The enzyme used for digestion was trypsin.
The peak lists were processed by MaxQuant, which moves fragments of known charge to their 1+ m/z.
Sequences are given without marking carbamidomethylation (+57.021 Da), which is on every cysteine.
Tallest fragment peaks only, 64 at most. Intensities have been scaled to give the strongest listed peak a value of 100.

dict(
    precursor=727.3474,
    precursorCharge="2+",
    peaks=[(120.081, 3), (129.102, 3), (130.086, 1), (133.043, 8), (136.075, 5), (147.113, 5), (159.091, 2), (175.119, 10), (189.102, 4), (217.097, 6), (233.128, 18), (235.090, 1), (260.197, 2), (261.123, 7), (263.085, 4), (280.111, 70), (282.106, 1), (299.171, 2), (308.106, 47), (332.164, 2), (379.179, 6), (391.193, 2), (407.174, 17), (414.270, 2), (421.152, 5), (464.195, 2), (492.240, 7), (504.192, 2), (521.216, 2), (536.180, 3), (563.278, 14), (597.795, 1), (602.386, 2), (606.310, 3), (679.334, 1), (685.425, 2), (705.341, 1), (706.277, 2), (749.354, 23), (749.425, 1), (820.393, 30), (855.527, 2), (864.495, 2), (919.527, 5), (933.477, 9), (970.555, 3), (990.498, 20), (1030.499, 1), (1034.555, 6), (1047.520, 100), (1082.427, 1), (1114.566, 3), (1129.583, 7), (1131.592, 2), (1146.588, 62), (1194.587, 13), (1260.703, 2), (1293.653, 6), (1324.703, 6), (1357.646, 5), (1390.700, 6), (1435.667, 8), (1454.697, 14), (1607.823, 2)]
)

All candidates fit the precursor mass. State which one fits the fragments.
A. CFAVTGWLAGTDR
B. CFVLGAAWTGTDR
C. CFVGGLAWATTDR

The answer is C, CFVGGLAWATTDR. In terms of matched b and y ions, the counts are 5 for A, 7 for B and 16 for C.

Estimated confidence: 99%
What each peak is: 175.119 y1; 391.193 y3; 492.240 y4; 563.278 y5; 749.354 y6; 820.393 y7; 933.477 y8; 990.498 y9; 1047.520 y10; 1146.588 y11; 1293.653 y12; 308.106 b2; 407.174 b3; 464.195 b4; 521.216 b5; 705.341 b7; 1030.499 y10-NH3; 133.043 a1; 280.111 a2; 379.179 a3; 299.171 int(GGLA); 120.081 F immonium; 159.091 W immonium